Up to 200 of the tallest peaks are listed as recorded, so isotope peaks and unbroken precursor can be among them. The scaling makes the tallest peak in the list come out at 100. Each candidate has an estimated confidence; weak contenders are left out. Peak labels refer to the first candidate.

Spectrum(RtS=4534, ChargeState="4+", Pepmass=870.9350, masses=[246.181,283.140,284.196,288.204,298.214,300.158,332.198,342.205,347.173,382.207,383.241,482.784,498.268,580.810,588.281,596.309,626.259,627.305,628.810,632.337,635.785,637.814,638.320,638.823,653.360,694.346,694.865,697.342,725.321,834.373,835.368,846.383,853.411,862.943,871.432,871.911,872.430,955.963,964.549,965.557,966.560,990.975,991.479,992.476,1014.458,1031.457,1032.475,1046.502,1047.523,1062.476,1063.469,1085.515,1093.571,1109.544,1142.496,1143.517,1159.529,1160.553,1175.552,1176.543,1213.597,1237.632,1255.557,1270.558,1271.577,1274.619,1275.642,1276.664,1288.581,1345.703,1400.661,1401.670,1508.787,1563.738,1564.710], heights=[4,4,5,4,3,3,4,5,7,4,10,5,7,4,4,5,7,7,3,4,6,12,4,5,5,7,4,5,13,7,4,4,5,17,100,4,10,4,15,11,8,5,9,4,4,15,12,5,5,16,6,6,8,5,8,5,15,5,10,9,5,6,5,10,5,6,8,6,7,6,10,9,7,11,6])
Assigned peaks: {"246.181": "y2", "383.241": "y3", "498.268": "y4", "627.305": "y5", "1031.457": "y8", "1159.529": "y9", "1400.661": "y11", "1563.738": "y12", "846.383": "y13++", "990.975": "y16++", "1047.523": "y17++", "1062.476": "b9", "1175.552": "b10", "588.281": "b10++", "1274.619": "b11", "637.814": "b11++", "694.346": "b12++", "853.411": "y7-H2O", "1142.496": "y9-NH3", "1270.558": "y10-NH3", "635.785": "y10-NH3++", "628.810": "b11-H2O++", "284.196": "int(ALV)", "298.214": "int(LIA)", "332.198": "int(IAF)", "347.173": "int(FAQ)", "626.259": "int(PFEDH)", "725.321": "int(PFEDHV)", "638.320": "b11++ isotope", "638.823": "b11++ 2nd isotope", "991.479": "y16++ isotope", "1401.670": "y11 isotope"}
Possible sequences: {"DLGEENFK[+58.0055]ALVLIAFAQYLQQC[+57.0215]PFEDHVK": "65%"}
Observed mass: 3479.711 Da

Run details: Organism of origin: Homo sapiens. Digestion was done with trypsin. Fragmentation: HCD.